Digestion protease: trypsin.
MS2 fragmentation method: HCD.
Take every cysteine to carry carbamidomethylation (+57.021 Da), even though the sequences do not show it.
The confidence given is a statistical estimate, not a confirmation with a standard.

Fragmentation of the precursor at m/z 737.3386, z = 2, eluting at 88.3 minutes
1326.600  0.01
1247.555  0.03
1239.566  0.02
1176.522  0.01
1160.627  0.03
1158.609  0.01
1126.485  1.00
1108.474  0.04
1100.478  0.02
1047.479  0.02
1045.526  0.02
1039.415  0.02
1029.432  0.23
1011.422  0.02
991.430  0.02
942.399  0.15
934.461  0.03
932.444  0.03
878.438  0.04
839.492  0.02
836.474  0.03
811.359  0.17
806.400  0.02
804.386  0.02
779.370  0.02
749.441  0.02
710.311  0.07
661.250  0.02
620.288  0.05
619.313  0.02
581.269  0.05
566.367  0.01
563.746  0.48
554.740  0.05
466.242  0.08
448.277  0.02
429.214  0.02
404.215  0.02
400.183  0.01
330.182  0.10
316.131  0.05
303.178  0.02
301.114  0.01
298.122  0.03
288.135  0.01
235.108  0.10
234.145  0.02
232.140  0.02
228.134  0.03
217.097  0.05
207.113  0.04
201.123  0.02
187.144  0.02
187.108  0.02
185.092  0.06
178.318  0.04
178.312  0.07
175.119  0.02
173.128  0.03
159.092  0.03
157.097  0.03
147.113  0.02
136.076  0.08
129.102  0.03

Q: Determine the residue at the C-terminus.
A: Arginine, symbol R.

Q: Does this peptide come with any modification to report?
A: Modifications to report: none.

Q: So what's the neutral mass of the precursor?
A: 1472.663 Da, where the mass equals 2 times (m/z − 1.00728).

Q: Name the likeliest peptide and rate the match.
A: FSIPSMTEDYAGR (0.99)

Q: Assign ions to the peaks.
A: Imm-Y at 136.076 | int(PS-CO) at 157.097 | int(SI-CO) at 173.128 | y1 at 175.119 | int(PS) at 185.092 | int(SI) at 201.123 | a2 at 207.113 | b2-H2O at 217.097 | y2 at 232.140 | b2 at 235.108 | int(PSM-H2O) at 298.122 | y3 at 303.178 | int(PSM) at 316.131 | b3-H2O at 330.182 | int(IPSM) at 429.214 | y4 at 466.242 | y10-H2O 2+ at 554.740 | y10 2+ at 563.746 | y5 at 581.269 | y11 2+ at 620.288 | int(PSMTED) at 661.250 | y6 at 710.311 | y7 at 811.359 | y8 at 942.399 | y9-H2O at 1011.422 | y9 at 1029.432 | y10-H2O at 1108.474 | y10 at 1126.485 | y11 at 1239.566 | y12 at 1326.600

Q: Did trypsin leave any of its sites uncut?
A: None.

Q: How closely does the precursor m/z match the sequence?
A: +1.4 ppm, based on a calculated m/z of 737.3376.

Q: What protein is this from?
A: Leukocyte immunoglobulin-like receptor subfamily B member 4 (LILRB4, Q8NHJ6), residues 83 to 95.

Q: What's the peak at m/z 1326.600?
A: The ion y12 gives the peak at m/z 1326.600; it corresponds to the last 12 residues (SIPSMTEDYAGR), charge 1+.